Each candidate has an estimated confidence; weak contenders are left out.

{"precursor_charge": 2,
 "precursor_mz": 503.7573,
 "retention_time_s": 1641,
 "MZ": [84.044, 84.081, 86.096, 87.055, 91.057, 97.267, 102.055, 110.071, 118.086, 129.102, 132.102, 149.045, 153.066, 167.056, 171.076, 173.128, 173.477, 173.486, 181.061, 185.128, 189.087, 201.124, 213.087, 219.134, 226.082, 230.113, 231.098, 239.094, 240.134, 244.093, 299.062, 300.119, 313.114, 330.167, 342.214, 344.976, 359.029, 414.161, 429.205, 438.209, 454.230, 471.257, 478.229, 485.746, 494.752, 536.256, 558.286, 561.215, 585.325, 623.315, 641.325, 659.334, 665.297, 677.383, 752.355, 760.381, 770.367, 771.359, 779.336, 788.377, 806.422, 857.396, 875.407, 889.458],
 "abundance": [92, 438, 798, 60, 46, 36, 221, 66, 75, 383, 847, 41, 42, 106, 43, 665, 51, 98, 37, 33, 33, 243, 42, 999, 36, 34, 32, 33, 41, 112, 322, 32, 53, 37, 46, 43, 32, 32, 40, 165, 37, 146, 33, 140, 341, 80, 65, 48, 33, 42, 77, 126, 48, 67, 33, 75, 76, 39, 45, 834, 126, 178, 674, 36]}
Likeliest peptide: KVNESTESL
Confidence: 0.99
Modified residues: none
Theoretical neutral mass: 1005.4979 Da
Error: +2.2 ppm
Explained intensity: 71%
Source protein: A-kinase anchor protein 13 (AKAP13, Q12802)
Identified fragments: 132.102 [y1 +L]; 219.134 [y2 +S]; 536.256 [y5 +STE]; 665.297 [y6 +E]; 779.336 [y7 +N]; 342.214 [b3 +KVN]; 471.257 [b4 +E]; 558.286 [b5 +S]; 659.334 [b6 +T]; 330.167 [b6(2+)]; 788.377 [b7 +E]; 875.407 [b8 +S]; 438.209 [b8(2+)]; 201.124 [y2-18]; 454.230 [b4-17]; 641.325 [b6-18]; 770.367 [b7-18]; 771.359 [b7-17]; 857.396 [b8-18]; 429.205 [b8-18(2+)]; 760.381 [a7]; 494.752 [precursor-18(2+)]; 171.076 [int(ST-18)]; 189.087 [int(ST)]; 213.087 [int(TE-18)]; 226.082 [int(NE-18)]; 231.098 [int(TE)]; 244.093 [int(NE)]; 84.044 [imm. E-18]; 84.081 [imm. K-17]; 86.096 [imm. L/I]; 87.055 [imm. N]; 102.055 [imm. E]

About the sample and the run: This sample is of Homo sapiens origin. The sample: run type: fraction series; strain: SK-N-MC expressing HLA-A*02:01; material: cells; health: Ewing sarcoma; treatment: interferon gamma; dose: 100 IU/mL; time: 24 h; extract: HLA class I peptides (bb7.2 immunoprecipitation); fraction: 10. Note that the peptides were measured with no protease digestion. Instrument and fragmentation method: Orbitrap Fusion, HCD.